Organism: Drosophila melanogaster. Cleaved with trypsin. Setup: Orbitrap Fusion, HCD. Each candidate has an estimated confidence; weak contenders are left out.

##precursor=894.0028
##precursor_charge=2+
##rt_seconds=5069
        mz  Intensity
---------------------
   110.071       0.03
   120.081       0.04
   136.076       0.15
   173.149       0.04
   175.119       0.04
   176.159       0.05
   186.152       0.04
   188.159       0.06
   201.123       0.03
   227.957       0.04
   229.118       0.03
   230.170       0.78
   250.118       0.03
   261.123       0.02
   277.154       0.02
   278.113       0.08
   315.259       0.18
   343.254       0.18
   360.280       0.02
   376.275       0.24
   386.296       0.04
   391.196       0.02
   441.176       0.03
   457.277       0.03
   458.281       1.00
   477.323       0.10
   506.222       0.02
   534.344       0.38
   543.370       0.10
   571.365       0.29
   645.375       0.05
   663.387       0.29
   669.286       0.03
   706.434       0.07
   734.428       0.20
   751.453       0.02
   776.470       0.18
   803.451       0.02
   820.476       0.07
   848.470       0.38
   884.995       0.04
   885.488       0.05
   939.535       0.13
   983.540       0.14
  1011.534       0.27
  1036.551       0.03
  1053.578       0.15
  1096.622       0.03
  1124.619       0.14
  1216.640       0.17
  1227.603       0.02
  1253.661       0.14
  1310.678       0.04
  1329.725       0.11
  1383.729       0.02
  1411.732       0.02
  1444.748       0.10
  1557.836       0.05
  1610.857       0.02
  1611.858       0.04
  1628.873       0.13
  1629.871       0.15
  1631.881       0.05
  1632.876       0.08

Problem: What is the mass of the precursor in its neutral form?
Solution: 1785.991 Da, obtained as 2 × (m/z − 1.00728).

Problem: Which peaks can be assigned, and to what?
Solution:
376.275  y1
477.323  y2
534.344  y3
663.387  y4
776.470  y5
939.535  y6
1053.578  y7
1216.640  y8
1329.725  y9
1444.748  y10
343.254  b1
458.281  b2
571.365  b3
734.428  b4
848.470  b5
1011.534  b6
1124.619  b7
1253.661  b8
1310.678  b9
1411.732  b10
645.375  y4-H2O
1036.551  y7-NH3
315.259  a1
543.370  a3
706.434  a4
820.476  a5
983.540  a6
1096.622  a7
1383.729  a10
884.995  p-H2O++
885.488  p-NH3++
201.123  DI-CO internal
229.118  DI internal
250.118  YN-CO internal
277.154  IY internal
278.113  YN internal
391.196  IYN internal
441.176  YNY internal
506.222  DIYN internal
136.076  immonium Y
230.170  tag ion

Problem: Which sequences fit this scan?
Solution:
1. [TMT6plex]-IDIYNYIEGTK[TMT6plex] - 0.99

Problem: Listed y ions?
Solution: y1, y2, y3, y4, y5, y6, y7, y8, y9 and y10.